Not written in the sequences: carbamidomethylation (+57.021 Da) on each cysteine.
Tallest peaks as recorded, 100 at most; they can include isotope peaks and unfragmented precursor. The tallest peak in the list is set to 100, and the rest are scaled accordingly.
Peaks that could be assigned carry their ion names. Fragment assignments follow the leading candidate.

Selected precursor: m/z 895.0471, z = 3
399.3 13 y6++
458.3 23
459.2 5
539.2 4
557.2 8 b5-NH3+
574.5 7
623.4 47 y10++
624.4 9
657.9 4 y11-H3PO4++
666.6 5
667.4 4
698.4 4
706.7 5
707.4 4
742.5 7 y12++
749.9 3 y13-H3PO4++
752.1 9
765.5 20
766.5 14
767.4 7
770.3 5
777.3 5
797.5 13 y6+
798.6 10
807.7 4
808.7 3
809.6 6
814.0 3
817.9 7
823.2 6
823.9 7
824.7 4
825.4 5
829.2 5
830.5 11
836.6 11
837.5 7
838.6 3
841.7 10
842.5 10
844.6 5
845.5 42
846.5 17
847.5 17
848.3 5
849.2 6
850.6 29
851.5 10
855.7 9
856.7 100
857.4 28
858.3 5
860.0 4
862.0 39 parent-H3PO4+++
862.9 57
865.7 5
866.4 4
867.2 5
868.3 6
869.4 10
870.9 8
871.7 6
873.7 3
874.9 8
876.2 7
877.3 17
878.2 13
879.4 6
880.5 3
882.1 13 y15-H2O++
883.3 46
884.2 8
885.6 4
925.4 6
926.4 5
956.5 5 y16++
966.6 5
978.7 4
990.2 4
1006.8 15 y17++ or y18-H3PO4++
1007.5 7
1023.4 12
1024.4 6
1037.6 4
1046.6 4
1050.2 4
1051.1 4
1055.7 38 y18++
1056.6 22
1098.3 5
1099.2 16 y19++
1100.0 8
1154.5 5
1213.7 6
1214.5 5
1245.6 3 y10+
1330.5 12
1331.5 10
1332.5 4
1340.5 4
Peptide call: QETQSPTMSPLAS[Phospho]PPSS[Phospho]PPHYQR (0.70) or QETQSPTMSPLAS[Phospho]PPS[Phospho]SPPHYQR (0.20)
Localization is not certain.
Species: Mus musculus
Neutral mass: 2682.119 Da

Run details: organism=Mus musculus. Sample details: material: hippocampus; time: 9 months of age; extract: TiO2-enriched phosphopeptides. Proteins were proteolysed with trypsin. Acquisition: CID on LTQ Orbitrap Elite. The fragment scans are low resolution (about ±0.5 m/z).